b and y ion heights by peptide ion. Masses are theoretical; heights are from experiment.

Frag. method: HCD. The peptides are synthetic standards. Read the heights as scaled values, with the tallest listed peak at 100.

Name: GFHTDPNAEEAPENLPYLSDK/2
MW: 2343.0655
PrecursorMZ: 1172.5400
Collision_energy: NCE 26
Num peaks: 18
342.156 30 b3
349.172 20 y3
443.204 20 b4
462.256 10 y4
558.231 100 b5
722.372 90 y6
835.456 10 y7
840.363 10 b8
969.406 10 b9
1070.495 50 y19(2+)
1098.449 20 b10
1169.486 60 b11
1175.594 60 y10
1246.631 20 y11
1375.674 20 y12
1504.717 20 y13
1622.708 40 b15
1786.849 50 y16

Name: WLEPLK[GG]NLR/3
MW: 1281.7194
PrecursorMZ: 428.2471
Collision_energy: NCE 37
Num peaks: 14
175.119 41 y1
288.203 39 y2
300.171 17 b2
322.696 2 y4(2+)
379.238 2 y5(2+)
402.246 100 y3
427.764 25 y6(2+)
429.213 8 b3
526.266 2 b4
639.350 3 b5
644.384 55 y4
757.468 31 y5
854.521 31 y6
983.563 2 y7

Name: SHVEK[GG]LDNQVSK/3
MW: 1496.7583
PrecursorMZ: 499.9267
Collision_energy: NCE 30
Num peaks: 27
147.113 28 y1
225.098 100 b2
234.145 59 y2
288.161 2 y5(2+)
324.167 34 b3
333.213 23 y3
348.177 12 b5(2+)
402.217 3 y7(2+)
404.719 9 b6(2+)
453.209 26 b4
461.272 17 y4
519.254 5 b8(2+)
523.285 11 y8(2+)
575.315 49 y5
583.283 8 b9(2+)
587.807 7 y9(2+)
632.818 4 b10(2+)
637.341 18 y10(2+)
676.334 2 b11(2+)
690.342 94 y6
695.347 14 b5
705.870 1 y11(2+)
803.426 33 y7
808.431 5 b6
923.458 3 b7
1037.501 1 b8
1045.564 4 y8

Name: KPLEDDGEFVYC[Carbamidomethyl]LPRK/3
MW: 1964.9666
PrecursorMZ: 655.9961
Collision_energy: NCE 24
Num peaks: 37
147.113 12 y1
226.155 13 b2
257.179 2 y4(2+)
303.214 2 y2
337.194 12 y5(2+)
339.239 3 b3
400.267 39 y3
418.726 61 y6(2+)
442.703 5 b8(2+)
468.260 23 y7(2+)
513.351 25 y4
516.238 21 b9(2+)
541.794 21 y8(2+)
565.772 19 b10(2+)
583.309 5 b5
606.316 2 y9(2+)
634.826 16 y10(2+)
647.304 24 b11(2+)
673.381 78 y5
692.340 8 y11(2+)
698.336 6 b6
727.319 4 b12(2+)
749.853 10 y12(2+)
755.357 7 b7
783.861 1 b13(2+)
814.375 16 y13(2+)
836.445 100 y6
870.917 25 y14(2+)
884.400 44 b8
910.438 10 b15(2+)
919.443 73 y15(2+)
935.513 16 y7
1031.468 59 b9
1082.582 5 y8
1130.536 43 b10
1293.600 7 b11
1627.742 2 y13

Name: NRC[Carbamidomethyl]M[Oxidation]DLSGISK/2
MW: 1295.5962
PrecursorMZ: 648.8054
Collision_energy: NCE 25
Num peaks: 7
147.113 25 y1
234.145 100 y2
604.366 50 y6
693.244 75 b5
950.382 50 b8
1063.466 75 b9
1150.498 25 b10

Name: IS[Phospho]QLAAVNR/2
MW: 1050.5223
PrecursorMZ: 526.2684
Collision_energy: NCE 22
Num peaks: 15
175.119 5 y1
281.090 13 b2
289.162 22 y2
386.227 7 y7(2+)
388.230 25 y3
409.148 8 b3
459.267 62 y4
469.726 6 y8(2+)
522.232 12 b4
530.305 100 y5
593.269 4 b5
643.389 42 y6
664.307 2 b6
771.447 20 y7
938.445 15 y8